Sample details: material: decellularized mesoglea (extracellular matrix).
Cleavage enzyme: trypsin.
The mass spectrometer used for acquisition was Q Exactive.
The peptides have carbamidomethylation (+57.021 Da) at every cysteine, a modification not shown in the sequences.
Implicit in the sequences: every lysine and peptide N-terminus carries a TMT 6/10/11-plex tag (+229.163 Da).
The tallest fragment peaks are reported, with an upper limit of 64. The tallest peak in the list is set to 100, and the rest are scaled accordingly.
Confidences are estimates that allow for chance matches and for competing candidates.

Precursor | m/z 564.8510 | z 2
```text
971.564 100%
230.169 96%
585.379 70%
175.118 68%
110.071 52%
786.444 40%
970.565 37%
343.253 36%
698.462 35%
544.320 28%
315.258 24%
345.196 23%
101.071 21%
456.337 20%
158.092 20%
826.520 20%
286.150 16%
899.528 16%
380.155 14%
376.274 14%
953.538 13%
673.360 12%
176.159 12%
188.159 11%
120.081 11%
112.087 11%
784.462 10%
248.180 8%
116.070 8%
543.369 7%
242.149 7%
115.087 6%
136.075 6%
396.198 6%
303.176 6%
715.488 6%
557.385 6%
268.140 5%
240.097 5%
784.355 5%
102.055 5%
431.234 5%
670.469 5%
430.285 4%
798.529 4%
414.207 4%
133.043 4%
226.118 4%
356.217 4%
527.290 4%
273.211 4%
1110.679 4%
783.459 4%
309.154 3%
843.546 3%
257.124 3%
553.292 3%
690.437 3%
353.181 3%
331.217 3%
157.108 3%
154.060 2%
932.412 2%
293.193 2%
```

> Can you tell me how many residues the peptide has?
Peptide length = 7 residues.

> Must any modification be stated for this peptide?
Modifications to report: none.

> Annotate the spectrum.
230.169 cleaved tag
585.379 b3
175.118 y1
786.444 y6
343.253 b1
698.462 b4
544.320 y4
315.258 a1
101.071 imm(Q)
456.337 b2
158.092 y1-NH3
826.520 b5
286.150 y2-NH3
673.360 y5
112.087 imm(R-NH3)
242.149 internal-LQ
303.176 y2
557.385 a3
102.055 imm(E)
431.234 y3
670.469 a4
798.529 a5
414.207 y3-NH3
356.217 internal-IEL
527.290 y4-NH3
257.124 internal-QQ
157.108 y1-H2O

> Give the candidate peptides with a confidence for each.
IIELQQR
Probability: 99%

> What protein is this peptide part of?
Uncharacterized protein (NEMVEDRAFT_v1g20072, A7S3A8), residues 904 to 910.

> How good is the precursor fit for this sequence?
The mass error is +0.8 ppm, as the calculated m/z is 564.8506.

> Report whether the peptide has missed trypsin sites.
Missed cleavages: none.

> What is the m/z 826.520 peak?
m/z 826.520 is labelled b5, which refers to the first 5 residues (IIELQ), charge 1+.